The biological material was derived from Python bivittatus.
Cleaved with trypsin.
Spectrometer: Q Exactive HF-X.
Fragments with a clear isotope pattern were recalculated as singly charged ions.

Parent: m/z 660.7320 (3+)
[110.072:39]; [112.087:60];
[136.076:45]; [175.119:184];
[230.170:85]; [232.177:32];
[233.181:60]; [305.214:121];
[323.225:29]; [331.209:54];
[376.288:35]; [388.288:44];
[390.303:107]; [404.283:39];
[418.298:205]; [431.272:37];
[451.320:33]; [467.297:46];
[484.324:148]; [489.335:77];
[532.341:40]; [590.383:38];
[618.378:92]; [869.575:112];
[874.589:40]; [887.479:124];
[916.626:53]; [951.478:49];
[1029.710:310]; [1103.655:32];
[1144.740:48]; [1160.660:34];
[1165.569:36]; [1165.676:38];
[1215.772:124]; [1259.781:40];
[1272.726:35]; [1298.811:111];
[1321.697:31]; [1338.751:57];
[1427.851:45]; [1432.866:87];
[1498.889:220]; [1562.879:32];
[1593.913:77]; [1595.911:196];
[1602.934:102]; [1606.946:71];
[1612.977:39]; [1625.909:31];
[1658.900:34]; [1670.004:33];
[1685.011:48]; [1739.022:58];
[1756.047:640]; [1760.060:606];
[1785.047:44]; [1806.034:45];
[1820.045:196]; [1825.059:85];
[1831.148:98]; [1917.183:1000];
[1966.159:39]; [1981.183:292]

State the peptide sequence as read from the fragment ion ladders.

Precursor m/z 660.7320, charge 3+, neutral mass 1979.174 Da.

Series: y; read from: C-terminus; start: water plus a proton (19.018):
y1 175.119: +156.101 = R
y 484.324: +309.205 = a gap, not read here
y 916.626: +432.302 = K(+304.21)
y 1029.710: +113.084 = L/I
y 1144.740: +115.030 = D
y 1215.772: +71.032 = A
y 1562.879: +347.107 = a gap, not read here
The whole peptide (MH+) lies 417.30 above the last y ion, matching L/I with the terminal +304.21

b ions read from the N-terminal end; the starting point is a proton (1.007):
b1 418.298: +417.291 = L/I with the terminal +304.21
b2 489.335: +71.037 = A
b3 618.378: +129.043 = E
b 951.478: +333.100 = possibly M(+15.99) + W
b 1593.913: +642.435 = a gap, not read here
Last b -> MH+ - H2O (whole peptide): 368.26 = a gap, not read here

The complement of y 1215.772 lies 147.04 from b 618.378: M(+15.99)
The complement of y 484.324 lies 97.05 from b 1593.913: P
The complement of y 175.119 lies 212.16 from b 1593.913: possibly L/I + V

Result: (tmtpro)-LAEM(ox)ADLK(tmtpro)P(212.16 Da)R, incomplete where a mass is shown. Any L could be I.

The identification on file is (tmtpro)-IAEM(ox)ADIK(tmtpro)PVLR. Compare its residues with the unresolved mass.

VL accounts for the 212.16 gap (calc. 212.152).
The peptide's calculated mass is 1979.173 Da.

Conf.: 0.99
Interpreted peaks: 175.119 y1, 484.324 y4, 916.626 y5, 1029.710 y6, 1144.740 y7, 1215.772 y8, 1562.879 y11, 418.298 b1, 489.335 b2, 618.378 b3, 951.478 b6, 1593.913 b9, 467.297 y4-17, 1298.811 y9-64, 1427.851 y10-64, 1498.889 y11-64, 887.479 b6-64, 1432.866 b8-64, 390.303 a1, 590.383 a3, 112.087 immonium R-17, 305.214 tag ion